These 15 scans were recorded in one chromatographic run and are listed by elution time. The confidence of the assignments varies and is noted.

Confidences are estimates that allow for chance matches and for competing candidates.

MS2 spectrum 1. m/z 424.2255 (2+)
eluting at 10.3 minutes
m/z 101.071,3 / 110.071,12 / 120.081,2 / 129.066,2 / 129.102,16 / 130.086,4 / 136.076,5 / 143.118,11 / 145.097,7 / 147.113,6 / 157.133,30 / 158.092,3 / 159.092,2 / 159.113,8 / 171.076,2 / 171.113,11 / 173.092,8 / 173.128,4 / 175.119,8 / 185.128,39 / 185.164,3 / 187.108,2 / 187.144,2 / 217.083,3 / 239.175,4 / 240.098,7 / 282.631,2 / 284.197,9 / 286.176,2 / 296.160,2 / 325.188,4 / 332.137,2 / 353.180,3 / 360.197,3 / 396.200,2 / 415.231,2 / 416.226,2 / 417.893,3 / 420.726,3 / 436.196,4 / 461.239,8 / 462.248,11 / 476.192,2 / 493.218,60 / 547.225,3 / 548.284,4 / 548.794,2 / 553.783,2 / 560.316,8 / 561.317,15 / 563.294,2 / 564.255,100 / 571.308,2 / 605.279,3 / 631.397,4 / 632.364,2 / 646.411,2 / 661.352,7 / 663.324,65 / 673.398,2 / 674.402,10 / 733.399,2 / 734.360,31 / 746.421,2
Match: LAVAGSC(+71.04)R (favoured, 75%)
Fragment ions: 101.071 internal AG-CO | 129.066 internal AG | 143.118 internal AV-CO | 157.133 a2 | 158.092 y1-NH3 | 171.113 internal AV | 175.119 y1 | 185.128 b2 | 282.631 y5(2+) | 284.197 b3 | 332.137 y2-NH3 | 436.196 y3 | 476.192 y4-NH3 | 493.218 y4 | 547.225 y5-NH3 | 564.255 y5 | 663.324 y6 | 734.360 y7

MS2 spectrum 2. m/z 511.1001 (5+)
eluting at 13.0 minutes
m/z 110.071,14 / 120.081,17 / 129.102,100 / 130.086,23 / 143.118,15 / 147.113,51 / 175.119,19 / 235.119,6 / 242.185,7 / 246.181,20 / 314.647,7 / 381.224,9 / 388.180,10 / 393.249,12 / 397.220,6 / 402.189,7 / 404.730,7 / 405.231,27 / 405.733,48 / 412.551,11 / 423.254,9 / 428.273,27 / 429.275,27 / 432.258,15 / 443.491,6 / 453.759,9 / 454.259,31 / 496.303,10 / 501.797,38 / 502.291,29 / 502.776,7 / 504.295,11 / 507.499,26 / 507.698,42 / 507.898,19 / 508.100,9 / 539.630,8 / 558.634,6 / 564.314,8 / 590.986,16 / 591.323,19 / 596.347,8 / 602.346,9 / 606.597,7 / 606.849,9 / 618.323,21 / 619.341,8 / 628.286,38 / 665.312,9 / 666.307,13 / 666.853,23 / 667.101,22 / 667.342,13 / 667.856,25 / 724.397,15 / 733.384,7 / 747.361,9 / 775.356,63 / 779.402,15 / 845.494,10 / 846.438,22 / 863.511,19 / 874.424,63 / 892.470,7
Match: GLKKEDIEHGQVIIKPGTVKPHK (uncertain, 40%)
Fragment ions: 110.071 immonium H | 129.102 y1-H2O | 130.086 y1-NH3 | 143.118 a2 | 147.113 y1 | 381.224 y3 | 412.551 b11(3+) | 423.254 y8-H2O(2+) | 432.258 y8(2+) | 496.303 y9(2+) | 507.499 precursor-H2O(5+) | 507.698 precursor-NH3(5+) | 507.898 precursor-NH3(5+) iso1 | 508.100 precursor-NH3(5+) iso2 | 618.323 b11(2+) | 667.856 b12(2+) | 724.397 b13(2+) | 845.494 y8-H2O | 863.511 y8

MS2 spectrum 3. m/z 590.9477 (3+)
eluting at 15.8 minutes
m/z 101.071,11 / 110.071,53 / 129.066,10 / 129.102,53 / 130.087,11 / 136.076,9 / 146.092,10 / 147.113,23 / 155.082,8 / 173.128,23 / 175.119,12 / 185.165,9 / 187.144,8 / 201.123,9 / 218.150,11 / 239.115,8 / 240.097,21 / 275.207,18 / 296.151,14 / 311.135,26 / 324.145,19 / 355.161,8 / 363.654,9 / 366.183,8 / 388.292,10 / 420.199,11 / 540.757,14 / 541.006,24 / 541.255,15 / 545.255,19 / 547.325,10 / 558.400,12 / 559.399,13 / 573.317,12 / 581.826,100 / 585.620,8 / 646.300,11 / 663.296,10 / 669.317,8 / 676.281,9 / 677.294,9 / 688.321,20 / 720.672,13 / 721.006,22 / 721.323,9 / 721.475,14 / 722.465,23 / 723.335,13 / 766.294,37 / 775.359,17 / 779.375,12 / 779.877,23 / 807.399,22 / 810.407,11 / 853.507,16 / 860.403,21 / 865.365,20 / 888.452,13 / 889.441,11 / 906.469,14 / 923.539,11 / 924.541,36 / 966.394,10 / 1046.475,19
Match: KSTAYAGQVVCQDAC(+71.04)R (uncertain, 40%)
Fragment ions: 101.071 immonium Q | 136.076 immonium Y | 175.119 y1 | 420.199 y3 | 766.294 y6 | 807.399 b8 | 865.365 y7 | 888.452 b9-H2O | 889.441 b9-NH3 | 906.469 b9

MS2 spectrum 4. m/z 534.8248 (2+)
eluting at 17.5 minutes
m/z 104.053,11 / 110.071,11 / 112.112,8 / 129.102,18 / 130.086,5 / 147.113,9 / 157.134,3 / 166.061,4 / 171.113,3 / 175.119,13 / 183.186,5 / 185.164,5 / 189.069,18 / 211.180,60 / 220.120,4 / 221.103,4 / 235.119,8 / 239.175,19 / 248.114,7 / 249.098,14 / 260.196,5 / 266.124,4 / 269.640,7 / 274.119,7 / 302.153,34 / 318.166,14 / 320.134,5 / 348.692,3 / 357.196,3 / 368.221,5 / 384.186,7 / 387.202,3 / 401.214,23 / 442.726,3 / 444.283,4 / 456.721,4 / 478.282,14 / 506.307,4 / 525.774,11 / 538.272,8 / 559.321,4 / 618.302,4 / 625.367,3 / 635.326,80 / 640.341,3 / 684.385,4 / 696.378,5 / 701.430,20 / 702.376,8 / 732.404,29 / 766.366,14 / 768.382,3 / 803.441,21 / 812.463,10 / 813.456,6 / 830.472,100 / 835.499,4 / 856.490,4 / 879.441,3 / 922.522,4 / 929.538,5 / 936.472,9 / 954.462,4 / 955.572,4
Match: (+26.02)-IVETRPLSK (uncertain, 40%)
Fragment ions: 112.112 a1 | 129.102 y1-H2O | 130.086 y1-NH3 | 147.113 y1 | 211.180 a2 | 239.175 b2 | 368.221 b3 | 444.283 y4 | 625.367 b5 | 701.430 y6 | 812.463 y7-H2O | 813.456 y7-NH3 | 830.472 y7 | 835.499 b7 | 922.522 b8 | 929.538 y8

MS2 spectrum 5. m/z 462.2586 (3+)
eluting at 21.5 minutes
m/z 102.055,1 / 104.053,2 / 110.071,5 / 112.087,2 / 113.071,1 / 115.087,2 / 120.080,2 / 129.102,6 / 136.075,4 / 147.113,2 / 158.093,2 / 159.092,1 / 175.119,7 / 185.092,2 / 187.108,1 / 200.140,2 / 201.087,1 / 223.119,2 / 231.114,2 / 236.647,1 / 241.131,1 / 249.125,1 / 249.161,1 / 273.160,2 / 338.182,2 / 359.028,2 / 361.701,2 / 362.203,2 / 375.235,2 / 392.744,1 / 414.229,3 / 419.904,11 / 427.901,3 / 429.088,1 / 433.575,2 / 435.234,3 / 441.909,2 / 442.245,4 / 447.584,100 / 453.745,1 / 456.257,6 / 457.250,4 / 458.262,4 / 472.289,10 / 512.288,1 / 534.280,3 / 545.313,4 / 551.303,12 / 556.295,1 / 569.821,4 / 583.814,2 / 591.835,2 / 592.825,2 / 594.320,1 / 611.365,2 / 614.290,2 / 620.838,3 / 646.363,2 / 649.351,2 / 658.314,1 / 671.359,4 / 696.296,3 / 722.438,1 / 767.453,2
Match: (+26.02)-TRWMGVRPTVR (favoured, 70%)
Fragment ions: 104.053 immonium M | 112.087 immonium R-NH3 | 158.093 y1-NH3 | 159.092 immonium W | 175.119 y1 | 236.647 y4(2+) | 375.235 y3 | 392.744 y7(2+) | 419.904 y10(3+) | 456.257 precursor-H2O(3+) | 457.250 b7(2+) | 458.262 y8(2+) | 472.289 y4 | 551.303 y9(2+) | 556.295 b9(2+) | 611.365 y5-NH3 | 620.838 y10-NH3(2+) | 658.314 b5 | 767.453 y7-NH3

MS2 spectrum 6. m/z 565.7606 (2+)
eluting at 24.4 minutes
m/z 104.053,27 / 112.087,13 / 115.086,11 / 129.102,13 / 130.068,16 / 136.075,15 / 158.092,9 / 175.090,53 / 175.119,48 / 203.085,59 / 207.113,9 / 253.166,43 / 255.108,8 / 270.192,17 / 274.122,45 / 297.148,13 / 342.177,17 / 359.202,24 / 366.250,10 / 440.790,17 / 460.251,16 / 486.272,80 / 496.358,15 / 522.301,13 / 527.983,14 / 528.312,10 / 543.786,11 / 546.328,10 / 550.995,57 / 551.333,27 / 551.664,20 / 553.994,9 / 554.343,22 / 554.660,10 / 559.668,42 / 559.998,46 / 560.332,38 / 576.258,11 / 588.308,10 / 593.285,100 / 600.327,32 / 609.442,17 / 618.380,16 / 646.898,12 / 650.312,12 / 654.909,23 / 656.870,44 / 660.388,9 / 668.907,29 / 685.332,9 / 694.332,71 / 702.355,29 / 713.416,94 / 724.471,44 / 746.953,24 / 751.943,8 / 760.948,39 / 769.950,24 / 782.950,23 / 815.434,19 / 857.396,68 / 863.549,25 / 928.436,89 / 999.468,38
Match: MAAYTPC(+71.04)FR (favoured, 70%)
Fragment ions: 104.053 immonium M | 112.087 immonium R-NH3 | 136.075 immonium Y | 158.092 y1-NH3 | 175.090 a2 | 175.119 y1 | 203.085 b2 | 274.122 b3 | 297.148 y4(2+) | 576.258 y4-NH3 | 593.285 y4 | 694.332 y5 | 857.396 y6 | 928.436 y7 | 999.468 y8

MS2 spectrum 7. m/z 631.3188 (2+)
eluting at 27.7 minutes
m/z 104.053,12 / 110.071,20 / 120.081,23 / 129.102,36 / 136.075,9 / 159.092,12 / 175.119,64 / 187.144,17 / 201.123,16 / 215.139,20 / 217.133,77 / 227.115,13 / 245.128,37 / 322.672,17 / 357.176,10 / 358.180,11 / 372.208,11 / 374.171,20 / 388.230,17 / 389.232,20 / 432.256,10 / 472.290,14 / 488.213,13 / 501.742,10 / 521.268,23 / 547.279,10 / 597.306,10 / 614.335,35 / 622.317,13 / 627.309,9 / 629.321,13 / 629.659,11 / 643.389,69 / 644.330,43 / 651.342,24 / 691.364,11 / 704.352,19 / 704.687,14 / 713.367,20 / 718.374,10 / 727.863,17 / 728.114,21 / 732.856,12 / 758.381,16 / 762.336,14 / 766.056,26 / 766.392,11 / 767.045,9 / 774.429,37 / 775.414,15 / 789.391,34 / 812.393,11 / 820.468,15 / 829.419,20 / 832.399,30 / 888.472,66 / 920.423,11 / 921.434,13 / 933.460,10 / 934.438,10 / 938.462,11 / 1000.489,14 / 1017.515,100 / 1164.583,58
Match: PFENMGAQLVR (secure, 99%)
Mods: none
Explained intensity: 43%
Fragment ions: 104.053 immonium M | 120.081 immonium F | 175.119 y1 | 217.133 a2 | 227.115 b2-H2O | 245.128 b2 | 374.171 b3 | 488.213 b4 | 622.317 precursor-H2O(2+) | 643.389 y6 | 774.429 y7 | 888.472 y8 | 1000.489 y9-NH3 | 1017.515 y9 | 1164.583 y10

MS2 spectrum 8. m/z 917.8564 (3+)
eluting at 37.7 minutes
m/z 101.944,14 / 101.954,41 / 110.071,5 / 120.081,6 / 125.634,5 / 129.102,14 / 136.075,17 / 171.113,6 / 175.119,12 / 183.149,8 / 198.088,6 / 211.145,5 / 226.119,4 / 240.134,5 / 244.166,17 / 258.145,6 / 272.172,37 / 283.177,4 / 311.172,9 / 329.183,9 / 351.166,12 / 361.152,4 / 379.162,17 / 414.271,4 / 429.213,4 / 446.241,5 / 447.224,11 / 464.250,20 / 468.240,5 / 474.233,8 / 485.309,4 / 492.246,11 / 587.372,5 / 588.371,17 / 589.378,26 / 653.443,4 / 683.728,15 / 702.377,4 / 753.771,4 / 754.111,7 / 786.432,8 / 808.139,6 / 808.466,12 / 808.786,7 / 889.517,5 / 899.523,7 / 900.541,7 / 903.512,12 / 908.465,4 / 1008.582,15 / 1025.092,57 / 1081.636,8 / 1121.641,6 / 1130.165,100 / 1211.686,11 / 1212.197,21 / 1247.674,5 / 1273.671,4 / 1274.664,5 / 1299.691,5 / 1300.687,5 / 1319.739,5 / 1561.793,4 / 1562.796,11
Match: IGSAYPLPQELSIEVKGRDLVAGLPK as its M+1 isotope (probable, 90%)
Mods: none
Explained intensity: 52%
Fragment ions: 129.102 y1-H2O | 136.075 immonium Y | 171.113 b2 | 183.149 internal PL-CO | 211.145 internal PL | 226.119 internal PQ | 240.134 b3-H2O | 244.166 y2 | 258.145 b3 | 311.172 b4-H2O | 329.183 b4 | 379.162 internal GSAY | 414.271 y4 | 464.250 a5 | 474.233 b5-H2O | 485.309 y5 | 492.246 b5 | 702.377 b7 | 1008.582 y10-NH3 | 1025.092 y19(2+) | 1081.636 y20(2+) | 1121.641 y21-NH3(2+) | 1130.165 y21(2+) | 1211.686 y22(2+) | 1212.197 y22(2+) iso1

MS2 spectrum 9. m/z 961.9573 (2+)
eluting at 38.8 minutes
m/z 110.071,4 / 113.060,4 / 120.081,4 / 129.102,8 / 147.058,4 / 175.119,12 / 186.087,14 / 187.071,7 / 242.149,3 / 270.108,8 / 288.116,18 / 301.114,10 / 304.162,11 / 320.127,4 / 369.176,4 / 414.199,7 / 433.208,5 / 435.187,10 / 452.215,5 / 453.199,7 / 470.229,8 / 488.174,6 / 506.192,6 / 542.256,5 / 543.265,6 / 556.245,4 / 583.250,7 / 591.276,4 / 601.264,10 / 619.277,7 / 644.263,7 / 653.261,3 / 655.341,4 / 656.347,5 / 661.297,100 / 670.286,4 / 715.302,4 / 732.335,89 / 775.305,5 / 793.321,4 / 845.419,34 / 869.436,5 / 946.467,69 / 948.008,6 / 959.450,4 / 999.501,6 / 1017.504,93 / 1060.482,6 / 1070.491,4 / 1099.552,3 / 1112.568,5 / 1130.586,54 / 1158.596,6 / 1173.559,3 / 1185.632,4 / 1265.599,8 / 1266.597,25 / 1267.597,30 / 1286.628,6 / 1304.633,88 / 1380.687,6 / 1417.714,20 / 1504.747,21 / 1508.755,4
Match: GETMSLC(+71.04)LATLAPMEER (probable, 90%)
Mods: propionamide on C7
Explained intensity: 73%
Fragment ions: 175.119 y1 | 187.071 b2 | 270.108 b3-H2O | 288.116 b3 | 304.162 y2 | 320.127 internal TMS | 433.208 y3 | 506.192 b5 | 601.264 b6-H2O | 619.277 b6 | 661.297 y5 | 715.302 y6-NH3 | 732.335 y6 | 775.305 b7-H2O | 793.321 b7 | 845.419 y7 | 946.467 y8 | 999.501 y9-H2O | 1017.504 y9 | 1060.482 b10-H2O | 1112.568 y10-H2O | 1130.586 y10 | 1173.559 b11-H2O | 1286.628 y11-H2O | 1304.633 y11 | 1417.714 y12 | 1504.747 y13

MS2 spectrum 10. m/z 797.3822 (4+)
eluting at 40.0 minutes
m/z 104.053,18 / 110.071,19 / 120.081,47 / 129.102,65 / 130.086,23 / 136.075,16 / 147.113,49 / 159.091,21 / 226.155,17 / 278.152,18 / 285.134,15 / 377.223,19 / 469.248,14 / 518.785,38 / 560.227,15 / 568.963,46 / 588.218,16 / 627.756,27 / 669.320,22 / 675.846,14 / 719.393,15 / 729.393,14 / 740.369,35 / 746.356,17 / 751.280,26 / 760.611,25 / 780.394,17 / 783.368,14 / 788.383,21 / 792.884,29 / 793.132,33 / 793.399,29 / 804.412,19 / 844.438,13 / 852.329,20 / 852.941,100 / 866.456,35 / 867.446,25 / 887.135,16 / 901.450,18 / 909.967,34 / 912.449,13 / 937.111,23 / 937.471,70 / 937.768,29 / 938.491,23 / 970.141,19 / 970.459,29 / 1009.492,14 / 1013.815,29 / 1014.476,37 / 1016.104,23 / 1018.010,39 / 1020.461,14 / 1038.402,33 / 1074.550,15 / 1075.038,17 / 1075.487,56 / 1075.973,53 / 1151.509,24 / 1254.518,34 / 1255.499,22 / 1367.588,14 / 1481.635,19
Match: FGMDHYTWLCINPKEAQDVAFARDVMK as its M+1 isotope (secure, 99%)
Mods: none
Explained intensity: 71%
Fragment ions: 104.053 immonium M | 110.071 immonium H | 120.081 immonium F | 129.102 y1-H2O | 130.086 y1-NH3 | 136.075 immonium Y | 147.113 y1 | 159.091 immonium W | 226.155 internal PK | 278.152 y2 | 377.223 y3 | 469.248 y8(2+) | 518.785 y9(2+) | 560.227 a5 | 568.963 y15(3+) | 588.218 b5 | 627.756 b10(2+) | 669.320 internal PKEAQD | 675.846 y12(2+) | 719.393 y6 | 740.369 y13(2+) | 751.280 b6 | 792.884 precursor-NH3(4+) | 793.132 precursor-NH3(4+) iso1 | 804.412 y14(2+) | 844.438 y15-NH3(2+) | 852.329 b7 | 852.941 y15(2+) | 866.456 y7 | 901.450 y16-NH3(2+) | 909.967 y16(2+) | 912.449 y23(3+) | 937.111 b24(3+) | 970.141 b25(3+) | 1009.492 y18-NH3(2+) | 1013.815 b26(3+) | 1018.010 y18(2+) | 1038.402 b8 | 1074.550 y19(2+) | 1075.487 b18(2+) | 1151.509 b9 | 1254.518 b10 | 1367.588 b11 | 1481.635 b12

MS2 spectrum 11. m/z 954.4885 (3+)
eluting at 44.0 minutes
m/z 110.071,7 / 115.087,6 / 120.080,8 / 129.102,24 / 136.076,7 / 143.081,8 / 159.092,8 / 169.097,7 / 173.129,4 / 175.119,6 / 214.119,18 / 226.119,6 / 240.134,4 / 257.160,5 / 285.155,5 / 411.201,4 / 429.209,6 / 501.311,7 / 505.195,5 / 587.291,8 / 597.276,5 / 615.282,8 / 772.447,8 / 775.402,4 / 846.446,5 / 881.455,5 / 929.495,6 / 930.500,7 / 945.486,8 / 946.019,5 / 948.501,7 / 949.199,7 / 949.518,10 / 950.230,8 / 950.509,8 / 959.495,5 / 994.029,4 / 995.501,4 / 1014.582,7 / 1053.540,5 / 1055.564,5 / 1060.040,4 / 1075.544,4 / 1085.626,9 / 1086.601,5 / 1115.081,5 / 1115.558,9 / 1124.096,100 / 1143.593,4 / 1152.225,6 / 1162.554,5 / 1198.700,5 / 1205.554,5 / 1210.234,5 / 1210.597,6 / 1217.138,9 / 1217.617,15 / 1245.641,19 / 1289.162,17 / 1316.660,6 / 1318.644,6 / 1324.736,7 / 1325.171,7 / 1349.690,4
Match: AAAASGWPYEDLC(+71.04)EKIAELSLATPRK (favoured, 70%)
Fragment ions: 115.087 a2 | 129.102 y1-H2O | 136.076 immonium Y | 143.081 b2 | 159.092 immonium W | 214.119 b3 | 257.160 a4 | 285.155 b4 | 411.201 b6-H2O | 429.209 b6 | 501.311 y4 | 505.195 internal PYED | 587.291 a7 | 597.276 b7-H2O | 615.282 b7 | 929.495 y16(2+) | 948.501 precursor-H2O(3+) | 994.029 y17(2+) | 1014.582 y9 | 1075.544 y18(2+) | 1085.626 y10 | 1115.081 y19-H2O(2+) | 1115.558 y19-NH3(2+) | 1124.096 y19(2+) | 1198.700 y11 | 1217.138 y20(2+) | 1245.641 y21(2+) | 1289.162 y22(2+)

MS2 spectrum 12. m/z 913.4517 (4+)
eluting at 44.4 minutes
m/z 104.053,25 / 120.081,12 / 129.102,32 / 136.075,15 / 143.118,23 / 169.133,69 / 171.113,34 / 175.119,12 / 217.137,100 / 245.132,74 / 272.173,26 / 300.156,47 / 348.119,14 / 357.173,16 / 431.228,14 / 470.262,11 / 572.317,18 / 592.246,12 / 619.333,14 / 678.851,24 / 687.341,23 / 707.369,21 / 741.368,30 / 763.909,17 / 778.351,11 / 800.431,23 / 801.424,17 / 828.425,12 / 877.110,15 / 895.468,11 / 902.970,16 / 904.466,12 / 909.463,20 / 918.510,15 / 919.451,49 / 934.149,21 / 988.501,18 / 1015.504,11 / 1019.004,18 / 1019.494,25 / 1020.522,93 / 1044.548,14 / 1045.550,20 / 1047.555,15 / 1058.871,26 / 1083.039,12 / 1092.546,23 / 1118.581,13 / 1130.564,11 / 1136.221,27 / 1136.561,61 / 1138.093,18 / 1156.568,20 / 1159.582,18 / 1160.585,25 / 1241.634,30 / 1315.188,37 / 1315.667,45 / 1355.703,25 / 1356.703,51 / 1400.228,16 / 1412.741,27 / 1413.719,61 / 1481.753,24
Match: LMMTDPYGIFGIFKAQPMQPEHAEWLAAC(+71.04)RK (favoured, 70%)
Fragment ions: 104.053 immonium M | 120.081 immonium F | 129.102 y1-H2O | 136.075 immonium Y | 143.118 internal GI-CO | 171.113 internal GI | 217.137 a2 | 245.132 b2 | 431.228 internal PYGI | 592.246 b5 | 619.333 y5 | 741.368 y12(2+) | 877.110 y22(3+) | 918.510 y7 | 919.451 y15(2+) | 1019.004 y17(2+) | 1020.522 y26(3+) | 1047.555 y8 | 1058.871 y27(3+) | 1083.039 y18(2+) | 1092.546 y28(3+) | 1118.581 y9 | 1136.221 y29(3+) | 1136.561 y29(3+) iso1 | 1156.568 y19(2+) | 1241.634 y21(2+) | 1315.188 y22(2+) | 1400.228 y24(2+) | 1481.753 y12

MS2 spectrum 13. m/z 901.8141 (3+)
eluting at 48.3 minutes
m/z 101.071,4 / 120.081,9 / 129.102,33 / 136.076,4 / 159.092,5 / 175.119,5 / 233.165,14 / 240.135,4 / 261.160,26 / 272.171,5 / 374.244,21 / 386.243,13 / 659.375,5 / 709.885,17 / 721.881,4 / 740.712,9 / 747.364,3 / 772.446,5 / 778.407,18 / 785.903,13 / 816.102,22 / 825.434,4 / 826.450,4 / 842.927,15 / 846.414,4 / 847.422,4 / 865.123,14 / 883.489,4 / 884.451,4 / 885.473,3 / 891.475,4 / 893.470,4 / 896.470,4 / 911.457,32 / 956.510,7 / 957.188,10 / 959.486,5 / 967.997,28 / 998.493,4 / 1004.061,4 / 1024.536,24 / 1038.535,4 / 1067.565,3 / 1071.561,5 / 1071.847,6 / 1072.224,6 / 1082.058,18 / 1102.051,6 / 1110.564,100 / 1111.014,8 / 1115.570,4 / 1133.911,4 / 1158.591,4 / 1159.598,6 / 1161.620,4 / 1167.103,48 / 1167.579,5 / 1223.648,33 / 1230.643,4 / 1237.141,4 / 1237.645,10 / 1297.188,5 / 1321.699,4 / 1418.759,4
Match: KTPELSLDSIMQKASILCDEIPAAK as its M+2 isotope (probable, 85%)
Mods: none
Explained intensity: 12%
Fragment ions: 101.071 immonium Q | 129.102 y1-H2O | 386.243 y4 | 846.414 y8 | 847.422 y8 iso1 | 959.486 y9 | 1067.565 b10-NH3 | 1102.051 b20(2+) | 1158.591 b21(2+) | 1159.598 y11 | 1230.643 y12

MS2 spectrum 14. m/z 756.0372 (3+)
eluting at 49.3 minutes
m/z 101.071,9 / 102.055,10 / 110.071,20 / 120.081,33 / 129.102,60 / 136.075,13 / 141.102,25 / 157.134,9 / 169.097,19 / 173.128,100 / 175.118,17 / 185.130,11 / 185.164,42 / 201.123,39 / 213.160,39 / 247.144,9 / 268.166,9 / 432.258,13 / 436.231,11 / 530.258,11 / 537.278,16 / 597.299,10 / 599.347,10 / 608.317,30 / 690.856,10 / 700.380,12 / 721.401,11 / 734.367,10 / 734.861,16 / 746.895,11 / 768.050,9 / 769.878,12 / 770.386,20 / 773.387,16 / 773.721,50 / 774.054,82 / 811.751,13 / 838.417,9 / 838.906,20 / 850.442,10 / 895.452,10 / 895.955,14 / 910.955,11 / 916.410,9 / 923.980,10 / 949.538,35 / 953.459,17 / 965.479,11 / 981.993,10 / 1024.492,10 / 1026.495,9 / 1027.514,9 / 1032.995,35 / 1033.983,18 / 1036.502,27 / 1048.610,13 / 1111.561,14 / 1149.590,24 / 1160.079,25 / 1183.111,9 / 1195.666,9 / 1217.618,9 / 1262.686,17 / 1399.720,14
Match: SLCDAYNVHLIADEIATGFGR as its M+1 isotope (secure, 99%)
Mods: none
Explained intensity: 38%
Fragment ions: 102.055 immonium E | 110.071 immonium H | 120.081 immonium F | 136.075 immonium Y | 173.128 a2 | 175.118 y1 | 201.123 b2 | 436.231 y4 | 537.278 y5 | 608.317 y6 | 700.380 y13(2+) | 721.401 y7 | 850.442 y8 | 923.980 y17(2+) | 965.479 y9 | 1024.492 y19-NH3(2+) | 1032.995 y19(2+) | 1036.502 y10 | 1149.590 y11 | 1262.686 y12 | 1399.720 y13

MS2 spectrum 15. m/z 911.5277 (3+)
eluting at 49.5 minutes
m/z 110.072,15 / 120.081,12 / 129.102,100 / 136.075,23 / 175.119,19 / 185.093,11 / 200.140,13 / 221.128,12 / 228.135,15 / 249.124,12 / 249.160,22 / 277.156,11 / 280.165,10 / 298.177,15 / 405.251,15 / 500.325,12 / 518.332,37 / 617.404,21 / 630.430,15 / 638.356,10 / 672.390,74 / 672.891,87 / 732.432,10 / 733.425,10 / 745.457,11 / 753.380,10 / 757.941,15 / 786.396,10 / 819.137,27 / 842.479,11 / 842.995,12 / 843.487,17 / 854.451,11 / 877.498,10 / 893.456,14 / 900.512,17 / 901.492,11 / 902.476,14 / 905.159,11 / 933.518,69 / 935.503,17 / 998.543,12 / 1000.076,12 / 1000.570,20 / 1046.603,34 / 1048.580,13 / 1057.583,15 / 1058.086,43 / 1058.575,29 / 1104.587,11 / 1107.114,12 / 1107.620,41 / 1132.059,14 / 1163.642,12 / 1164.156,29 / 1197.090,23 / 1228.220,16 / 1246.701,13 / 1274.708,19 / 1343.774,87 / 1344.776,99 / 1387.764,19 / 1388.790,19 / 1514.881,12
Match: LYKLVDSLDGLGLPSLIGMDKLTLR as its M+2 isotope (secure, 99%)
Mods: none
Explained intensity: 65%
Fragment ions: 136.075 immonium Y | 175.119 y1 | 185.093 internal PS | 228.135 internal GLG | 249.160 a2 | 277.156 b2 | 280.165 internal LPS-H2O | 298.177 internal LPS | 405.251 b3 | 500.325 b4-H2O | 518.332 b4 | 617.404 b5 | 630.430 y5 | 672.390 y12(2+) | 672.891 y12(2+) iso1 | 732.432 b6 | 745.457 y6 | 842.479 y16(2+) | 842.995 b16(2+) | 933.518 y8 | 1000.076 y19(2+) | 1000.570 y19(2+) iso1 | 1046.603 y9 | 1048.580 y20-H2O(2+) | 1057.583 y20(2+) | 1058.086 y20(2+) iso1 | 1104.587 b10 | 1107.114 y21(2+) | 1107.620 y21(2+) iso1 | 1163.642 y22(2+) | 1246.701 y11 | 1274.708 b12 | 1343.774 y12 | 1344.776 y12 iso1 | 1387.764 b13

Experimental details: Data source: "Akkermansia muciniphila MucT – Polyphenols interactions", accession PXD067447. Species sampled: Akkermansia muciniphila ATCC BAA-835. The proteins were cleaved with trypsin. Fragment spectra were generated by HCD and measured on Orbitrap Exploris 480.